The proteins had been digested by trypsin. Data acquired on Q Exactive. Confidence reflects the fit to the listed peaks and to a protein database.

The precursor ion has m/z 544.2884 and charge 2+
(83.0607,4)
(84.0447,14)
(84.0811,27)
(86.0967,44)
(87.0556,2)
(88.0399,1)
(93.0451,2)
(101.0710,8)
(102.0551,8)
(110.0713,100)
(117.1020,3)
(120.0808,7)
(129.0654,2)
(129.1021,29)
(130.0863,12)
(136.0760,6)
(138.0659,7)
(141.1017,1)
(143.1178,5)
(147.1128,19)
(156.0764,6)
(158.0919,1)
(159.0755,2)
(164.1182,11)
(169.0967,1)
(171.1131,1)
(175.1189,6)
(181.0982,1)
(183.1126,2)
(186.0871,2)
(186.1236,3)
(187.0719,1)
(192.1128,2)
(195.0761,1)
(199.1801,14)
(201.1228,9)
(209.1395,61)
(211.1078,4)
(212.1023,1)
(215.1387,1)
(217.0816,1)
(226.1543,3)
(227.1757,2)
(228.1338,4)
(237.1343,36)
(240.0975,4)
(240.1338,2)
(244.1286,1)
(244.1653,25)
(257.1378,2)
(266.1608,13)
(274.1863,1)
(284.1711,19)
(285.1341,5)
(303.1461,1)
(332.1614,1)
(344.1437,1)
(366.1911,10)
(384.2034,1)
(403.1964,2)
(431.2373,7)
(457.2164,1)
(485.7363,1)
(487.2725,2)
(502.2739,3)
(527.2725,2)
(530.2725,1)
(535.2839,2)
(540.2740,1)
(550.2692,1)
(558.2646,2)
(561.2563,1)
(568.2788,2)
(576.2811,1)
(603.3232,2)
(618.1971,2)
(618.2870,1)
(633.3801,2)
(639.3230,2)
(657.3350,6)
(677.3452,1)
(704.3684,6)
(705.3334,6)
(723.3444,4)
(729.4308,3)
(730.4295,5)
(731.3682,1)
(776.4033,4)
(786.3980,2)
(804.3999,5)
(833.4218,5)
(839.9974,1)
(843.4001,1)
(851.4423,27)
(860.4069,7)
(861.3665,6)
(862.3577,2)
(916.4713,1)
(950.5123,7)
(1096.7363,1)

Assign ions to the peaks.
84.08 (immonium K-NH3); 110.07 (immonium H); 120.08 (immonium F); 129.10 (y1-H2O); 130.09 (y1-NH3); 147.11 (y1); 209.14 (a2); 237.13 (b2); 257.14 (int. FH-CO); 266.16 (y2-H2O); 284.17 (y2); 285.13 (int. FH); 366.19 (b3-H2O); 384.20 (b3); 431.24 (y3); 457.22 (int. TAFH); 502.27 (y4); 535.28 (parent-H2O++); 568.28 (b5-H2O); 603.32 (y5); 639.32 (b6-H2O); 657.34 (b6); 704.37 (y6); 776.40 (a7); 786.40 (b7-H2O); 804.40 (b7); 833.42 (y7-H2O); 851.44 (y7); 950.51 (y8)

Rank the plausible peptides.
HVFTTAFHK
Chance of being right: 0.99
Lower-ranked matches: none close